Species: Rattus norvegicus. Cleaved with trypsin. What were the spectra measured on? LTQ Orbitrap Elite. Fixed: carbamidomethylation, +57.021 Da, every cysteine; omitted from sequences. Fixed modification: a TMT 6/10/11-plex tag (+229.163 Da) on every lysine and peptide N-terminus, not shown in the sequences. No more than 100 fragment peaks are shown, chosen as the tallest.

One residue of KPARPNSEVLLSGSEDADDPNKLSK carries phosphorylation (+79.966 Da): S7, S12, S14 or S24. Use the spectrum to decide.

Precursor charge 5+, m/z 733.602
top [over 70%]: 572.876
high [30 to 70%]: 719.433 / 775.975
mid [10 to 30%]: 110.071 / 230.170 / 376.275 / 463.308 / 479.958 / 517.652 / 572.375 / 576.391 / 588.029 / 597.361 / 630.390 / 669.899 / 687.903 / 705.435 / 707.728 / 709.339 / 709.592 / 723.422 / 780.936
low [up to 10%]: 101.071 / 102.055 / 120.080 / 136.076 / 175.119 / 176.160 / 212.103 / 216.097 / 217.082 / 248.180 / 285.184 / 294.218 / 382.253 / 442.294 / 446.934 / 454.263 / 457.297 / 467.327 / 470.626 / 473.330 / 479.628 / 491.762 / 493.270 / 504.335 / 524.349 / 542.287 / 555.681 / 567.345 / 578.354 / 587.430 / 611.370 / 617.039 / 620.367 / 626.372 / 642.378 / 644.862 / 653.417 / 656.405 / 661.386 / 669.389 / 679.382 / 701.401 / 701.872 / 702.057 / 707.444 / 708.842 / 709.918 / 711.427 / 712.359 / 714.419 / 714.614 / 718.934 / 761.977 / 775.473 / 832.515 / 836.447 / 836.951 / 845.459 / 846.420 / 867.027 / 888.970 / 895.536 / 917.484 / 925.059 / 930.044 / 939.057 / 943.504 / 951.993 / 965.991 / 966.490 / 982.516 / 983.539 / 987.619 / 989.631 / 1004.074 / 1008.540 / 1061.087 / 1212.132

The modification is assigned to S12: KPARPNSEVLLS[Phospho]GSEDADDPNKLSK. It is S12, and not S14, that fits y12^2 at 888.970 and y13^2 at 917.484. b8^2 at 669.899, b9^2 at 719.433 and b10^2 at 775.975 will fit S12 but will not fit S7. The evidence from y6^2 at 572.876, y8^2 at 687.903 and y10^2 at 780.936 fits S12 and not S24.

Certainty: 98%
Interpreted peaks: 102.055 -> Imm-E, 212.103 -> internal-PN, 217.082 -> internal-SE, 230.170 -> intact tag, 294.218 -> b1^2, 376.275 -> y1, 382.253 -> y6^3, 446.934 -> b8^3, 463.308 -> y2, 467.327 -> y4^2, 479.958 -> b9^3, 517.652 -> b10^3, 524.349 -> y5^2, 572.876 -> y6^2, 576.391 -> y3, 587.430 -> b1, 630.390 -> y7^2, 661.386 -> b8-NH3^2, 669.899 -> b8^2, 687.903 -> y8^2, 714.419 -> y9-H2O^2, 719.433 -> b9^2, 723.422 -> y9^2, 775.975 -> b10^2, 780.936 -> y10^2, 832.515 -> b11^2, 836.447 -> y11-H2O^2, 836.951 -> y11-NH3^2, 845.459 -> y11^2, 867.027 -> b12-H3PO4^2, 888.970 -> y12^2, 895.536 -> b13-H3PO4^2, 917.484 -> y13^2, 939.057 -> b14-H3PO4^2, 951.993 -> y14-H3PO4^2, 1008.540 -> y15-H3PO4^2, 1061.087 -> b16-H3PO4^2